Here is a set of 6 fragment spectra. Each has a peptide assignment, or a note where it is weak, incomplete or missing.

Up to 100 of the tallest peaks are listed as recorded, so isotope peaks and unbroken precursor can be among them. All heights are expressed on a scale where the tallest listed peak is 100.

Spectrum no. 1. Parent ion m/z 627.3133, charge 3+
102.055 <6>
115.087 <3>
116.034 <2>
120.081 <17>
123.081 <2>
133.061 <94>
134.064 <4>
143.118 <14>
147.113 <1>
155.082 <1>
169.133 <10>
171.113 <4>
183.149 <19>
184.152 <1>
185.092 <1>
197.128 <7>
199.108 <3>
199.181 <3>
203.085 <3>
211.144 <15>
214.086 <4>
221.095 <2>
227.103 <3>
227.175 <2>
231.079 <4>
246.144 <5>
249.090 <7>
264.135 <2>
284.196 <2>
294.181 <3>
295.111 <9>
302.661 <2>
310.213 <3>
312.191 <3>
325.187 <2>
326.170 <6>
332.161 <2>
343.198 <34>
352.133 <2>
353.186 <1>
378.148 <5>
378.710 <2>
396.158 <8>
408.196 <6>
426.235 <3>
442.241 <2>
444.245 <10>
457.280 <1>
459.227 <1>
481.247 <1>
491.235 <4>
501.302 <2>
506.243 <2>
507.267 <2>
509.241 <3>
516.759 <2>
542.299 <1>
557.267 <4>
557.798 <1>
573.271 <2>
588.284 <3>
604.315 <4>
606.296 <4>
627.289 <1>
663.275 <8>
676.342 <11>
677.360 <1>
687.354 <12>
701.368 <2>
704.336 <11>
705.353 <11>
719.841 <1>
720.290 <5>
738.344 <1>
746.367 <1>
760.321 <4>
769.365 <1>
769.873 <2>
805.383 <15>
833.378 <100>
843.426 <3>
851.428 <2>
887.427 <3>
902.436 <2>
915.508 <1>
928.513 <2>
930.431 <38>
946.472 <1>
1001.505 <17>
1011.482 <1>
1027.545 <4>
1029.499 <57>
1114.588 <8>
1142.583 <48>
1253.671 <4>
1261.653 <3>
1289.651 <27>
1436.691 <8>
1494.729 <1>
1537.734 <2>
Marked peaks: -
Leading candidate: unassigned

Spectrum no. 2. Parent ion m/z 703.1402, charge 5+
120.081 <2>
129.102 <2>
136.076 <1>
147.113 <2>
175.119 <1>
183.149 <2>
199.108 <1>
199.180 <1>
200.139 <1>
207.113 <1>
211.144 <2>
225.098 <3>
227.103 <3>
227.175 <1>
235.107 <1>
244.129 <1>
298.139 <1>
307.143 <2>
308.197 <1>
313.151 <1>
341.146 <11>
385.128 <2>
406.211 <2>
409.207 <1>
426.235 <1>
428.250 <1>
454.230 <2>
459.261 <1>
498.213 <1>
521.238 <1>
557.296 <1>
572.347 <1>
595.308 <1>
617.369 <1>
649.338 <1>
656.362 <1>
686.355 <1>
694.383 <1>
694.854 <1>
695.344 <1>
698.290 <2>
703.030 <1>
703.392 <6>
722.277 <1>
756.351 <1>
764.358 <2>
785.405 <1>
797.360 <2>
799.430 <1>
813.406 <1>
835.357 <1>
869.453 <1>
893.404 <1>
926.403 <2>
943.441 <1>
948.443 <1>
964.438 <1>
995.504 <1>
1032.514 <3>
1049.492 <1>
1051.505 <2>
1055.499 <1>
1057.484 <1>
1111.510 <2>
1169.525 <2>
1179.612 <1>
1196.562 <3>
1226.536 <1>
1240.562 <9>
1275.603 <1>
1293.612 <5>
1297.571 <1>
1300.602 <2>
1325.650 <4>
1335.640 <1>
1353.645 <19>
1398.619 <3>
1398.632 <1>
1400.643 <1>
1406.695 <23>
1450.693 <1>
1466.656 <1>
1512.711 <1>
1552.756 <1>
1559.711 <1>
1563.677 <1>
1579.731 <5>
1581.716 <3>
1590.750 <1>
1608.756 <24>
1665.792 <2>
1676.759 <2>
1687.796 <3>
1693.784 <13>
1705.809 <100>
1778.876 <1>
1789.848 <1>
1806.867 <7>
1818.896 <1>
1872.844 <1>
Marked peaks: 1705.809 = y15, 1608.756 = y14, 1353.645 = b12, 1693.784 = b15, 341.146 = int PEN, 1240.562 = b11, 1806.867 = b16, 1579.731 = b14, 1325.650 = a12, 227.103 = int PE, 225.098 = b2, 1687.796 = y15-H2O, 1398.619 = y12, 926.403 = b8, 1676.759 = b15-NH3, 1111.510 = y9, 698.290 = b6, 120.081 = F immonium, 307.143 = y2, 797.360 = b7, 764.358 = y6, 406.211 = y3, 183.149 = int IP-CO, 454.230 = int IPEN, 1665.792 = a15, 211.144 = int IP, 147.113 = y1, 129.102 = y1-H2O, 385.128 = b3, 1169.525 = b10, 595.308 = int PPLTAD, 1590.750 = y14-H2O, 1789.848 = b16-NH3, 498.213 = b4, 428.250 = int KDAI, 649.338 = y5, 199.108 = int PE-CO, 521.238 = y4, 1297.571 = y11, 756.351 = y13++, 1778.876 = a16, 893.404 = y7, 1818.896 = y16, 244.129 = int KD, 1226.536 = y10, 964.438 = y8, 1335.640 = b12-H2O, 1450.693 = b13, 308.197 = int LPP
Leading candidate: SHC(+57.02)IAEVEKDAIPENLPPLTADFAEDKDVC(+57.02)K - almost certain
PTMs: carbamidomethylation on C3 and carbamidomethylation on C30
Source protein: Albumin (ALB, P02769)

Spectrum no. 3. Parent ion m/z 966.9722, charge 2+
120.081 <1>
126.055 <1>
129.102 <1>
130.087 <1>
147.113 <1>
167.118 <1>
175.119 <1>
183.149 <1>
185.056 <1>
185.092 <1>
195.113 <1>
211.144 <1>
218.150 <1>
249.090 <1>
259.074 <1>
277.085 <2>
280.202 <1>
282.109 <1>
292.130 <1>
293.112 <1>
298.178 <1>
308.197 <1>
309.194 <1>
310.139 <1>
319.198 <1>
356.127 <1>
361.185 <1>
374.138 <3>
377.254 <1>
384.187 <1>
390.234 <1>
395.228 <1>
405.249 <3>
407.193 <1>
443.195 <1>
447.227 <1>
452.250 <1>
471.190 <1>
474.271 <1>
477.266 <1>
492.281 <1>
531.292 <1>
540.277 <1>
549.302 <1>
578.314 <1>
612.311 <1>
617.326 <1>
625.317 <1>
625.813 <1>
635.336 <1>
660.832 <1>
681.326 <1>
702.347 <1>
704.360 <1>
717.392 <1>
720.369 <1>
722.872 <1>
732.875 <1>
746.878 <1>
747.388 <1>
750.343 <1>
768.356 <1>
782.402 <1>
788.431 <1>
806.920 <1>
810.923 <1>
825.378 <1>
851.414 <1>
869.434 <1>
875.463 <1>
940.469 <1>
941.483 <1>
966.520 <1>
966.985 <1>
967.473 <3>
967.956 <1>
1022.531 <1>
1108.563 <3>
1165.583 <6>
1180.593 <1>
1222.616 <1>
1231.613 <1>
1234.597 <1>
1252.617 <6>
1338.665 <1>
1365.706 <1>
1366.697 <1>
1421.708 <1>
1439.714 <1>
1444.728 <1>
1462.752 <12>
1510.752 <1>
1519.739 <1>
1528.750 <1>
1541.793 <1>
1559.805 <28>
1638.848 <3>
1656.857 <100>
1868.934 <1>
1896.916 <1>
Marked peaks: -
Leading candidate: not identified

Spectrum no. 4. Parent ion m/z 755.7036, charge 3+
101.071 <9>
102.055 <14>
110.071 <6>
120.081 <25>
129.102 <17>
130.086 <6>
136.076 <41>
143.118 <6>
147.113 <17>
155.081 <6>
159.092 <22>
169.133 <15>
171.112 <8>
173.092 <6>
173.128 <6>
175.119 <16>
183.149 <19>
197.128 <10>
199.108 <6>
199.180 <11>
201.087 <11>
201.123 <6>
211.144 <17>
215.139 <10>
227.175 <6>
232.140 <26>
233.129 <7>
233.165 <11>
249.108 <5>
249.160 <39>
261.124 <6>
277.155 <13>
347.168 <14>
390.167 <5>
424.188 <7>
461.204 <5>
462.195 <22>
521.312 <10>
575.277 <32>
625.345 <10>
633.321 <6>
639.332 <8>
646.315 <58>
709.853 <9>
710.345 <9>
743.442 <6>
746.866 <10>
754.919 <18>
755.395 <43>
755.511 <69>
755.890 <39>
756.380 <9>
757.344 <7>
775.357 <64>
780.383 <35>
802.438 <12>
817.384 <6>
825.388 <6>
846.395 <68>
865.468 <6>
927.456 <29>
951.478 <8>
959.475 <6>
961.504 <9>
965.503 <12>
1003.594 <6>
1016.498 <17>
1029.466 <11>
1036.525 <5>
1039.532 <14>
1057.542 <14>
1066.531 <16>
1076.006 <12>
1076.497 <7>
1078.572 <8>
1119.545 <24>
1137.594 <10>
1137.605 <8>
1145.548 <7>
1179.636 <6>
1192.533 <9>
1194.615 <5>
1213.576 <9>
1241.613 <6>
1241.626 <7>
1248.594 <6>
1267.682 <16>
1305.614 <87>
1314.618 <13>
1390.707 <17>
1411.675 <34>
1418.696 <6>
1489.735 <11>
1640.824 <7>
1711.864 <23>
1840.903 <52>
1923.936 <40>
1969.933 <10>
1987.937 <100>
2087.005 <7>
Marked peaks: -
Leading candidate: none found

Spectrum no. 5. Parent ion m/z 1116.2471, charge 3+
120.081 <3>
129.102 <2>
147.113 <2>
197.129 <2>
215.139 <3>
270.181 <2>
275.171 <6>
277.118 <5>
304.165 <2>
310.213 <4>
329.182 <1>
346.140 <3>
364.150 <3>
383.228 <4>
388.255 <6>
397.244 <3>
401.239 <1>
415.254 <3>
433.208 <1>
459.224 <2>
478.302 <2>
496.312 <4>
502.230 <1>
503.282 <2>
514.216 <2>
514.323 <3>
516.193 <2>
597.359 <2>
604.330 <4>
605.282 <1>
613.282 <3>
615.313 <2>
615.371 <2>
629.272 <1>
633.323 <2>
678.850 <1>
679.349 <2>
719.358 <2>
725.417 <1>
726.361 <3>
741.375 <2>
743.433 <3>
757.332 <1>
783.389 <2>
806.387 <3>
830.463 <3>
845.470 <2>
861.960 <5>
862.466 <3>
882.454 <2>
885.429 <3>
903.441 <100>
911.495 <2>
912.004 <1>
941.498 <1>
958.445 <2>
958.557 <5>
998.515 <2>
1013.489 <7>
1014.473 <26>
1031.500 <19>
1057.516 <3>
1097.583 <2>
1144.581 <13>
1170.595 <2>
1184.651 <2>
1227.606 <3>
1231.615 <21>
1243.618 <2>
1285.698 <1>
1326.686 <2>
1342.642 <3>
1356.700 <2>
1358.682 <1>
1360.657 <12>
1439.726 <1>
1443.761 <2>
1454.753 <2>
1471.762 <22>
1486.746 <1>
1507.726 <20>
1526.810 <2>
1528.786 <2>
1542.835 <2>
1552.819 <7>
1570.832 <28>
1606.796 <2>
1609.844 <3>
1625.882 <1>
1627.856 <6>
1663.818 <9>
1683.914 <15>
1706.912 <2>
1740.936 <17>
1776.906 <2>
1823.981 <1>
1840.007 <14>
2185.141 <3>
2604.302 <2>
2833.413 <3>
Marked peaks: 903.441 = y9, 1570.832 = b15, 1014.473 = y10-NH3, 1471.762 = b14, 1231.615 = y12, 1507.726 = y14, 1031.500 = y10, 1740.936 = b17, 1683.914 = b16, 1840.007 = b18, 1144.581 = y11, 1360.657 = y13, 1663.818 = y16, 1552.819 = b15-H2O, 1013.489 = y10-H2O, 275.171 = y3, 388.255 = y4, 277.118 = int FE, 861.960 = b17-H2O++, 958.557 = b9, 604.330 = y6, 496.312 = b5-H2O, 310.213 = b3-H2O, 2833.413 = y27, 364.150 = int FES, 397.244 = b4-H2O, 346.140 = int FES-H2O, 514.323 = b5, 215.139 = b2, 885.429 = y9-H2O, 743.433 = b7, 806.387 = y8, 830.463 = b8, 862.466 = b17-H2O++ isotope, 415.254 = b4, 1342.642 = y13-H2O, 2185.141 = b21-H2O, 120.081 = F immonium, 613.282 = int PETGEV, 1542.835 = a15, 516.193 = int PSDTD, 911.495 = b18-H2O++, 147.113 = y1, 129.102 = y1-H2O, 1606.796 = y15, 1184.651 = b11, 2604.302 = y25, 503.282 = y5, 597.359 = b6-H2O, 1776.906 = y17, 1443.761 = a14, 514.216 = int PETGE, 197.129 = b2-H2O, 304.165 = int GVF, 615.371 = b6, 270.181 = int VIG, 719.358 = y7, 725.417 = b7-H2O, 433.208 = int GVFE, 329.182 = int VTQ, 401.239 = int TLSV, 912.004 = b18-H2O++ isotope, 1285.698 = b12
Leading candidate: ITLSVTQSKPETGEVIGVFESIQPSDTDLGAK - almost certain
PTMs: none

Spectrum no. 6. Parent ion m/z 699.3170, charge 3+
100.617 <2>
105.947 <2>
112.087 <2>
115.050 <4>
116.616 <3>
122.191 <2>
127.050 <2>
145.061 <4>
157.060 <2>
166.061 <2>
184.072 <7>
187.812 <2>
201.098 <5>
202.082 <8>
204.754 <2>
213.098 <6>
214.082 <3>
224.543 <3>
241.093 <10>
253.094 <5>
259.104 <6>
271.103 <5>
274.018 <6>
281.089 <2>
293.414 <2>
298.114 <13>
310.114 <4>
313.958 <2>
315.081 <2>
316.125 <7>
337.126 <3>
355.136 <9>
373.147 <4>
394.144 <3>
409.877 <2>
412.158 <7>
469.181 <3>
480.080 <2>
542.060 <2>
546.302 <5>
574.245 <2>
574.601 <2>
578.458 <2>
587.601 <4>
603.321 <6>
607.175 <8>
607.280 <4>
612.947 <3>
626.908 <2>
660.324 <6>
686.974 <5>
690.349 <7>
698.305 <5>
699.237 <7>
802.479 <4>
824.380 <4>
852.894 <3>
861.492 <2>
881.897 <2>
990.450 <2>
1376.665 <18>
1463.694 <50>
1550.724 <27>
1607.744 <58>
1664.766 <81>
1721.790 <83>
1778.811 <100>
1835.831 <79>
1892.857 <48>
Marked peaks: -
Leading candidate: no peptide assigned

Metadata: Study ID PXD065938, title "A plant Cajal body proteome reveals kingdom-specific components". The biological source of the sample is Nicotiana benthamiana. Enzyme used for proteolysis: trypsin. These are deconvoluted peaks, so an ion of higher charge, the precursor included, can appear at its 1+ m/z.